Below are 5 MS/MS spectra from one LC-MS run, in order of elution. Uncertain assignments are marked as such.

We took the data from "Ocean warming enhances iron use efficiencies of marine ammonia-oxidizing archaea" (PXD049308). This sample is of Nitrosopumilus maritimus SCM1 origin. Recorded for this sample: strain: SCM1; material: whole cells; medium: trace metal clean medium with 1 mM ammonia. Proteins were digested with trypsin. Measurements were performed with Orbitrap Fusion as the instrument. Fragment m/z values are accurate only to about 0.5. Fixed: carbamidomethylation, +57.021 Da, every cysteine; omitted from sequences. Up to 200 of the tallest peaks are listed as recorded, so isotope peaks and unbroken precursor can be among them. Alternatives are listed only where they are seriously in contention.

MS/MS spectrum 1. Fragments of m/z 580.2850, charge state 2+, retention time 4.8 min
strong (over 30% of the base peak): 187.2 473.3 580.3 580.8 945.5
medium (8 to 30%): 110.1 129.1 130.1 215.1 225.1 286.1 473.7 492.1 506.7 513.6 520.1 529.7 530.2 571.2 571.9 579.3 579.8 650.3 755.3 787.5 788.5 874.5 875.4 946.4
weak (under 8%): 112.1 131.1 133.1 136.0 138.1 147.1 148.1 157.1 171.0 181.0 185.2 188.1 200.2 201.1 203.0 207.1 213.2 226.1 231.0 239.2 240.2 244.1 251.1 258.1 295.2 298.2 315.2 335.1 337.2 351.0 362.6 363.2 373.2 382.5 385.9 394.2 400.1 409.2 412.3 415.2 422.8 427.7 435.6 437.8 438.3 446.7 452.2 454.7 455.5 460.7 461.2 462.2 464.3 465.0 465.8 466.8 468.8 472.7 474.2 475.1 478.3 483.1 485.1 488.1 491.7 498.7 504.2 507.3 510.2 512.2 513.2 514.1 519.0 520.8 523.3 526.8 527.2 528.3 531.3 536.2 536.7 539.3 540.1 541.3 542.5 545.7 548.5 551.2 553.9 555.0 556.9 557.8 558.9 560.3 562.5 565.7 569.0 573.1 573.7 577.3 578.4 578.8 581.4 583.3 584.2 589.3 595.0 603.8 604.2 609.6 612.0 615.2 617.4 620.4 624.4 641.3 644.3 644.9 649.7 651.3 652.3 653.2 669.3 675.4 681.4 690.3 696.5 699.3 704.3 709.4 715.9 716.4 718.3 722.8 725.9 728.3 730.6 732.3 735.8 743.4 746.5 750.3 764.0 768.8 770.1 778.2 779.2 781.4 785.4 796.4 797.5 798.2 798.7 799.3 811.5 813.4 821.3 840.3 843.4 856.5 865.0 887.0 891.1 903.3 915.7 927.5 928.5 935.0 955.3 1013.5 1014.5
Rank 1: TIASHASESEK
Reliability: almost certain, 99%
Lower-ranked matches: none in contention
Peak assignments:
147.1,y1
363.2,y3
492.1,y4
650.3,y6
787.5,y7
394.2,y7++
874.5,y8
945.5,y9
473.3,y9++
529.7,y10++
215.1,b2
286.1,b3
373.2,b4
510.2,b5
1013.5,b10
129.1,y1-H2O
187.2,a2
571.2,prec-H2O++
110.1,immonium H
651.3,y6 13C
875.4,y8 13C
946.4,y9 13C

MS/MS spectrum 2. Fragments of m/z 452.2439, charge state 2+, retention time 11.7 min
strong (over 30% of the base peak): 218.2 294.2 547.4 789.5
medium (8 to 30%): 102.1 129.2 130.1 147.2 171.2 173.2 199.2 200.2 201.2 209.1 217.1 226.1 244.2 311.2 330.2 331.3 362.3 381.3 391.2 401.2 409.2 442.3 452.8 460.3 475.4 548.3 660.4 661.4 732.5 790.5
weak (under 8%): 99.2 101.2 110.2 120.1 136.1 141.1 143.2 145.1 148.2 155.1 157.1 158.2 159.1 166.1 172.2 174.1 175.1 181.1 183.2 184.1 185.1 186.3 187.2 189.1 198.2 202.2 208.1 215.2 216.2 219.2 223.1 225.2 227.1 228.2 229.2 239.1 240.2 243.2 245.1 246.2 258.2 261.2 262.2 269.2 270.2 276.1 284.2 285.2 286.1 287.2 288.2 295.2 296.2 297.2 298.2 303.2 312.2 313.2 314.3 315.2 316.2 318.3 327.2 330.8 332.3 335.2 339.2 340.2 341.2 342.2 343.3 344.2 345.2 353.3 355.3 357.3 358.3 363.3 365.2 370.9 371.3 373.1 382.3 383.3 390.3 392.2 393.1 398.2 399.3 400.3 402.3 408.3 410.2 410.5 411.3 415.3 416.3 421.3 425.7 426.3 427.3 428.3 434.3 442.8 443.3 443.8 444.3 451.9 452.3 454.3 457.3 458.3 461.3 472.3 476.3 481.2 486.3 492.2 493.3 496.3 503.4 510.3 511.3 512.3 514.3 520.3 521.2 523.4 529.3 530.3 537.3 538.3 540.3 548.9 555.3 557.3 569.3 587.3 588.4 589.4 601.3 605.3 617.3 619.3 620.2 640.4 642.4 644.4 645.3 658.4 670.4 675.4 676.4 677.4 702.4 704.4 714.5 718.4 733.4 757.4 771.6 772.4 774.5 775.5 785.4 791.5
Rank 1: ENISELAK
Reliability: almost certain, 99%
Lower-ranked matches: none in contention
Peak assignments:
147.2,y1
218.2,y2
331.3,y3
460.3,y4
547.4,y5
660.4,y6
774.5,y7
244.2,b2
129.2,y1-H2O
314.3,y3-NH3
442.3,y4-H2O
529.3,y5-H2O
642.4,y6-H2O
226.1,b2-H2O
339.2,b3-H2O
102.1,a1
461.3,y4 13C
548.3,y5 13C
661.4,y6 13C
775.5,y7 13C

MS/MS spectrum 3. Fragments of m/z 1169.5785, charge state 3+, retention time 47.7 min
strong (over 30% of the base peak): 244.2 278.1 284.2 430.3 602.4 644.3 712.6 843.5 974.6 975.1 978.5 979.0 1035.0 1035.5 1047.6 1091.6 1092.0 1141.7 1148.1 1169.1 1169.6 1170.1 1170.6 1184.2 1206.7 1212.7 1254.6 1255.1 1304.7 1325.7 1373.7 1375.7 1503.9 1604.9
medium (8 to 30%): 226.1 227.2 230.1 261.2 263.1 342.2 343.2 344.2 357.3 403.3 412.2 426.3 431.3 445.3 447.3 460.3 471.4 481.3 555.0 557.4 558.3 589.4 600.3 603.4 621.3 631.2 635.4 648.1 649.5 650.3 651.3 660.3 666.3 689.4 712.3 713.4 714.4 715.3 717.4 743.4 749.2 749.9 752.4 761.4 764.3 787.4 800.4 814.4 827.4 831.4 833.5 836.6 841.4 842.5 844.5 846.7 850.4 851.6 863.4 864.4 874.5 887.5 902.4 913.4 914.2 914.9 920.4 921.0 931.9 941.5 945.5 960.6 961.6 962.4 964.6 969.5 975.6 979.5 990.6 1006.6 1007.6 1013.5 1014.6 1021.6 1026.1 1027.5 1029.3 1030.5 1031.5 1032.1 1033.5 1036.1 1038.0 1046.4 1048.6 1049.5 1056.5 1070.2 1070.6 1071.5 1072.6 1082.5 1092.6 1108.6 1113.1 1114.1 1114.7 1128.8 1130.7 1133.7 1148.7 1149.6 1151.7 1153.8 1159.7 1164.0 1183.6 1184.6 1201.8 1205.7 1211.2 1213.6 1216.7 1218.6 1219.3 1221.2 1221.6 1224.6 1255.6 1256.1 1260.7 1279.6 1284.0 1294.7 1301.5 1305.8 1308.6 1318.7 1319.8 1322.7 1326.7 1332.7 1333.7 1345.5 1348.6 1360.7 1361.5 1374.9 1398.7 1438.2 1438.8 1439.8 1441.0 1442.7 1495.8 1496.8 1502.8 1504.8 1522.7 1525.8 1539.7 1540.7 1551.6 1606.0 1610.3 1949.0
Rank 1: ESTFSNPKPIEEHMAEQLILAAENDPNAPSVK
Reliability: highly likely, 90%
Lower-ranked matches: none in contention
Peak assignments:
430.3,y4
712.6,y7
827.4,y8
941.5,y9
1070.6,y10
1141.7,y11
1212.7,y12
1325.7,y13
1438.8,y14
666.3,b6
749.2,b13++
814.4,b14++
978.5,b17++
1035.0,b18++
1091.6,b19++
1148.1,b20++
1183.6,b21++
1219.3,b22++
1284.0,b23++
1503.9,b27++
447.3,b4-H2O
874.5,b8-NH3
1071.5,y10 13C
1213.6,y12 13C
1326.7,y13 13C
1439.8,y14 13C

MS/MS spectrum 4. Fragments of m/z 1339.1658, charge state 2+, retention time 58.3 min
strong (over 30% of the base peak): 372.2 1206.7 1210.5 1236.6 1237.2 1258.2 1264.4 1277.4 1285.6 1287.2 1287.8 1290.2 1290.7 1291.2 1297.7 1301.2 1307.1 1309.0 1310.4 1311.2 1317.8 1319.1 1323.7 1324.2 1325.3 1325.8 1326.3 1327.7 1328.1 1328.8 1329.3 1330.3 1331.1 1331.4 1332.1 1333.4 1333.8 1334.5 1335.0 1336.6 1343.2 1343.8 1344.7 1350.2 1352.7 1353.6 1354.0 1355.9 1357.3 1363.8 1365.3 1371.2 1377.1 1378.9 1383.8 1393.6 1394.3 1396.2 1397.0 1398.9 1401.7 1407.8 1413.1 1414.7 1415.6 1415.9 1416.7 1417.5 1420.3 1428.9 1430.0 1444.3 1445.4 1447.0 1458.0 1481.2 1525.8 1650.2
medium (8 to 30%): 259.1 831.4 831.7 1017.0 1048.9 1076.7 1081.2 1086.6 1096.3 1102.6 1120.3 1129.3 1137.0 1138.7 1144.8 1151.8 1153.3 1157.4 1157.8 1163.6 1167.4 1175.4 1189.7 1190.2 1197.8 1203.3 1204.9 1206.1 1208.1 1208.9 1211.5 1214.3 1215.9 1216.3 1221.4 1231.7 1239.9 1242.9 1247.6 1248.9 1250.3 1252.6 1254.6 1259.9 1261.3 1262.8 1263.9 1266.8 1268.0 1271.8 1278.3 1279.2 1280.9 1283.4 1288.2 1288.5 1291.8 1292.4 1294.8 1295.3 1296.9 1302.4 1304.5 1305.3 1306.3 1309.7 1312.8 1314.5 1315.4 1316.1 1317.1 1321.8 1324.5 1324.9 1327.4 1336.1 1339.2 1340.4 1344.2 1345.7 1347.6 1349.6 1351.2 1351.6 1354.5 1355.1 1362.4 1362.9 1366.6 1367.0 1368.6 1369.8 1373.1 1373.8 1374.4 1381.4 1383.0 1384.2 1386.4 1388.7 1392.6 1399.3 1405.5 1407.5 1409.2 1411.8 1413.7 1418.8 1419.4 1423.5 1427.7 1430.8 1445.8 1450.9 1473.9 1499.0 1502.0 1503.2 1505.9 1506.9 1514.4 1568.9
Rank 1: GWQIPLPVFACTLEYAPVCGVDGK
Reliability: about even, 60%
Lower-ranked matches: none in contention
Peak assignments:
831.4,y8
1568.9,y14
372.2,b3
1252.6,b11-NH3
1330.3,prec-H2O++

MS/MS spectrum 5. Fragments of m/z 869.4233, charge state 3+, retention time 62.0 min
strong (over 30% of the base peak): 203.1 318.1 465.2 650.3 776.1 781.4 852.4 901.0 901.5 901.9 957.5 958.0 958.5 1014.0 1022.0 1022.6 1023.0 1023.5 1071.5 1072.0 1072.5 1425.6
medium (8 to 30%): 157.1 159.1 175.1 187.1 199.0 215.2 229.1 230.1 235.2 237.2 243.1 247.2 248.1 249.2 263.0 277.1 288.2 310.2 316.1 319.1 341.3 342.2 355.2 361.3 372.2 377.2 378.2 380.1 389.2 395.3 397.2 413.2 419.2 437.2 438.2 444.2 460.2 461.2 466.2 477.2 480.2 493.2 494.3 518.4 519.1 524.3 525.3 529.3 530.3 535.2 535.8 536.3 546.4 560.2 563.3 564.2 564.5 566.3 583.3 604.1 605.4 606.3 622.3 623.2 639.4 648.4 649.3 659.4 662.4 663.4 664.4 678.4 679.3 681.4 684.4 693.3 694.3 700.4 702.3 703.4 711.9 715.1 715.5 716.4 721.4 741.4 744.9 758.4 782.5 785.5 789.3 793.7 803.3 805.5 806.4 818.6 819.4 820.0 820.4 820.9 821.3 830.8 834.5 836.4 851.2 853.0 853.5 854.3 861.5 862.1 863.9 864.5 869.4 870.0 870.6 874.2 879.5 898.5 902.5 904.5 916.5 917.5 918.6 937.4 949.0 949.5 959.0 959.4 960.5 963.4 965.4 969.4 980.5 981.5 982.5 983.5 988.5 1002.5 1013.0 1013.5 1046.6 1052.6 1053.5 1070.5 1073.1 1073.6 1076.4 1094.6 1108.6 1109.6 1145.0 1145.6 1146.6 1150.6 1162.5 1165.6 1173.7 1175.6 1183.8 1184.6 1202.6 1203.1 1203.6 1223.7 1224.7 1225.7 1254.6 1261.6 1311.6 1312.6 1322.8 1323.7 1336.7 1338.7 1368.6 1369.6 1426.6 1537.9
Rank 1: SDDFVELYTDVVDKTQQVFETK
Reliability: almost certain, 99%
Lower-ranked matches: none in contention
Peak assignments:
248.1,y2
377.2,y3
524.3,y4
879.5,y7
980.5,y8
1108.6,y9
1223.7,y10
1322.8,y11
819.4,y14++
901.0,y15++
957.5,y16++
1022.0,y17++
1071.5,y18++
1202.6,y20++
203.1,b2
318.1,b3
465.2,b4
564.2,b5
693.3,b6
806.4,b7
969.4,b8
1070.5,b9
864.5,b15++
175.1,a2
466.2,b4 13C
1224.7,y10 13C
1323.7,y11 13C